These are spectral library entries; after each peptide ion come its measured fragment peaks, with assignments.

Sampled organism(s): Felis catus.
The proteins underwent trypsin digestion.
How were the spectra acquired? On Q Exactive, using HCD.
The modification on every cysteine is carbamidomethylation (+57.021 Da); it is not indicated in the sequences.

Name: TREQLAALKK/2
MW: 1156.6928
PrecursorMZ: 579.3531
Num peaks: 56
103.845 22
109.670 21
109.678 23
110.071 97
129.102 999 y1-H2O
130.086 141 y1-NH3
136.268 23
147.113 183 y1
149.035 23
149.045 228
158.964 218
167.055 307
175.119 25
207.467 25
221.085 51
239.095 243
240.095 50
241.093 36
257.197 33 y2-H2O
258.156 30 b2
273.447 25
275.208 145 y2
285.009 47
286.007 31
287.006 43
299.061 144
301.059 103
301.141 156
304.021 37
355.069 279
357.067 440
359.028 56
375.078 48
415.031 26
418.995 125
475.003 225
493.012 39
515.811 32
520.306 34
522.288 38
526.233 34
531.293 134
532.284 85
570.847 28 precursor-NH3²⁺
571.346 39
621.294 33
699.386 32 b6
750.342 36
770.412 272 b7
855.501 149 a8
880.374 44
883.500 387 b8
911.466 34
929.744 30
1011.601 205 b9
1181.801 28
ID confidence: very high

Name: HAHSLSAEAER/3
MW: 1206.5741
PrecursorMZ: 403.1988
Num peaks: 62
102.055 60 imm. E
110.072 236 imm. H
129.018 796
131.082 86
139.003 287
157.013 697
158.964 295
159.076 48
173.127 58
175.025 40
175.119 272 y1
185.081 999
201.086 88
208.094 71 b4-H2O²⁺
208.977 47
209.103 232 b2
217.035 296
217.101 176 b4²⁺
223.064 49
225.043 72
225.293 50
239.095 53
244.639 52
250.640 60
251.142 68
259.154 201
259.645 290
264.636 49 b5-H2O²⁺
267.931 51
290.933 54
295.105 88
296.104 76
299.062 95
307.997 44
308.154 302 b6-H2O²⁺
308.877 88
308.930 195
309.916 61
316.828 52
317.159 206 b6²⁺
324.130 75
326.888 75
326.941 57
327.927 78
328.151 296 b3-H2O
346.161 104 b3
346.907 48
366.850 96
375.200 328 y3
384.855 304
385.099 51
385.846 175
404.945 92
415.185 265 b4-H2O
420.872 58
420.992 247
433.194 244 b4
504.241 292 y4
575.276 331 y5
584.191 50
644.296 49 y6-H2O
662.309 703 y6
ID confidence: very high

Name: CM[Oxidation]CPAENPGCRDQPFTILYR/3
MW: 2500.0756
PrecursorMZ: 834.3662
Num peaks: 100
104.053 42 imm. M
113.057 61
113.113 55
113.168 37
128.951 33
129.102 37
133.043 181 a1
136.076 427 imm. Y
147.113 33
153.066 99
165.070 30
169.097 33
169.133 73
175.119 104 y1
178.053 68
197.128 51
199.054 70
204.135 50
210.025 92
215.103 54
216.080 233
217.064 74
217.137 107
227.048 369
228.134 34
235.144 392
237.123 63
244.074 119 b2-CH4SO
245.131 56
263.139 803
291.046 119
297.119 34 int. AEN-H2O
298.139 33 int. PAE
308.073 517 b2
310.070 33
315.131 35 int. AEN
317.217 31
325.100 85
349.157 118
360.155 37
394.179 436
396.179 65
404.106 184 b3-CH4SO
412.184 39 int. PAEN
440.109 64 a3
450.199 32
451.080 34
460.181 30
468.104 220 b3
474.246 61
479.271 59
507.264 37
515.246 45
520.253 33
575.822 40
580.272 84
580.776 219
637.320 33
637.820 39
646.286 42
665.397 37 y5
678.668 40 y17³⁺
683.358 55
726.341 31
732.011 33 y18³⁺
732.346 52 y18³⁺ 13C
777.359 45
807.030 42
807.358 78
811.908 345 y13²⁺
828.351 65
829.034 74
868.931 213 y14²⁺
892.373 49
909.519 77 y7
924.445 44 y15-H2O²⁺
933.451 111 y15²⁺
947.486 104
963.416 70
964.422 92
968.975 84 y16²⁺
970.450 59
997.419 44
1008.982 49 y17-NH3²⁺
1017.496 999 y17²⁺
1030.481 46
1037.580 86 y8
1062.482 92
1078.502 78
1088.496 38
1089.001 101 y18-NH3²⁺
1097.512 525 y18²⁺
1143.516 35
1150.637 45
1159.543 334
1160.542 631
1273.645 61
1274.622 43
1404.668 65
1405.642 37
ID confidence: very high

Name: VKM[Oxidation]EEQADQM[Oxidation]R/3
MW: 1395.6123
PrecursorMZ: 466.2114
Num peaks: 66
101.071 131 imm. Q
102.055 188 imm. E
129.103 365
157.353 33
158.964 277
175.119 159 y1
225.062 41
233.607 36
235.084 32
241.081 41
244.091 37
258.156 58 y2-CH4SO
262.855 36
275.871 57
277.085 85
278.852 225
280.068 36
293.882 183
295.878 111
295.906 39
296.862 60
297.874 63
298.857 149
299.141 73
300.862 48
302.058 36
319.534 34
322.155 76 y2
325.663 55
334.911 39
342.720 37
347.208 33 a3
363.026 156
369.188 63
369.859 315
370.849 72
371.854 512
371.900 54
372.840 999
386.214 319 y3-CH4SO
390.849 205
390.963 44
393.860 56
406.132 53
431.090 49
433.082 77
433.185 159 y3-NH3
447.825 50
447.900 81
448.823 54
448.889 64
450.214 199 y3
450.890 56
483.832 81
495.176 38
501.241 471 y4-CH4SO
504.251 57 b4
565.239 321 y4
572.278 422 y5-CH4SO
599.761 49
608.771 63
615.279 45 b5-H2O
636.271 248 y5
640.770 44 y10-NH3²⁺
662.280 46
683.307 69
ID confidence: very high